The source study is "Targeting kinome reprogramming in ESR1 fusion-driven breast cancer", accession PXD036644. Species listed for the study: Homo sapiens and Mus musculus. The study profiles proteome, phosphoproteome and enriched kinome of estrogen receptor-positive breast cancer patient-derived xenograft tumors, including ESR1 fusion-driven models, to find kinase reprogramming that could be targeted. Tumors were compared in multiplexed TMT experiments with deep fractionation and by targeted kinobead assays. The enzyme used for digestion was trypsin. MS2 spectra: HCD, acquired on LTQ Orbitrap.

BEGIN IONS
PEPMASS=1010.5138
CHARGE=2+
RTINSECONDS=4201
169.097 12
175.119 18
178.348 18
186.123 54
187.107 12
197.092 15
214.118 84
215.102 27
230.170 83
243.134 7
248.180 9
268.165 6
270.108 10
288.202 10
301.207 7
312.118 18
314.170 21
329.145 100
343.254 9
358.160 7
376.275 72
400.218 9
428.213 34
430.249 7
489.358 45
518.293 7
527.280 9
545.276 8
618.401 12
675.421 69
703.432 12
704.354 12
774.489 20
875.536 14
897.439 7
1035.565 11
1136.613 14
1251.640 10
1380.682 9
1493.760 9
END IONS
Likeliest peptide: NVDVVLEDTC[+57.0215]TVGEIK[+229.1629]
Match probability: 0.90
Close rivals: none in contention
Formula: C83[13C]4H147N20[15N]O31S
Mass error: -13.2 ppm
Backbone bonds with an ion: 14 of 15
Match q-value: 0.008
Order taken from the database: N1-V2
Fragment assignments: b(3) at 329.145, b(2) at 214.118, cleaved tag at 230.170, y(1) at 376.275, y(4) at 675.421, a(2) at 186.123, y(2) at 489.358, b(4) at 428.213, internal VD at 215.102, internal VDV at 314.170, y(5) at 774.489, b(3)-NH3 at 312.118, b(2)-NH3 at 197.092, y(8) at 1136.613, y(6) at 875.536, internal VD-CO at 187.107, y(3) at 618.401, y(7) at 1035.565, y(9) at 1251.640, y(10) at 1380.682, a(4) at 400.218, y(11) at 1493.760, b(5) at 527.280, internal LED at 358.160, internal LE at 243.134